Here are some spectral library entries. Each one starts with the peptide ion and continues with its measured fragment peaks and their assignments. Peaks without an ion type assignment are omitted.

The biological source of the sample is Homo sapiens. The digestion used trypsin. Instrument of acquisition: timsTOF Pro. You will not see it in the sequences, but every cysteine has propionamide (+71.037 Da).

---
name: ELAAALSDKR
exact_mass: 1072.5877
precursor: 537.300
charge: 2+
mz_values: [215.139,296.160,303.214,345.200,367.197,380.721,416.241,418.246,505.274,528.302,618.358,672.364,689.393,760.431,831.468]
intensity_values: [47,92,374,105,105,64,100,51,410,56,464,60,999,736,879]
annotation: ["a2+","b3-H2O+","y2+","y6++","b4-H2O+","y7++","y8++","y3+","y4+","parent-H2O++","y5+","y6-NH3+","y6+","y7+","y8+"]
Confidence: 0.99

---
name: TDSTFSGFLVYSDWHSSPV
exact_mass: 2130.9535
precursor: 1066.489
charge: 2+
mz_values: [526.263,534.220,552.234,621.251,639.257,678.272,712.344,825.346,827.368,843.348,914.401,938.428,956.431,1037.490,1055.503,1057.488,1077.464,1176.531,1289.615,1436.693]
intensity_values: [390,249,242,423,114,104,198,248,408,270,736,320,189,128,294,120,999,571,272,125]
annotation: ["y5+","b5-H2O+","b5+","b6-H2O+","b6+","b7-H2O+","y6+","b8-H2O+","y7+","b8+","y8+","b9-H2O+","b9+","b10-H2O+","b10+","parent-H2O++","y9+","y10+","y11+","y12+"]
Confidence: 0.99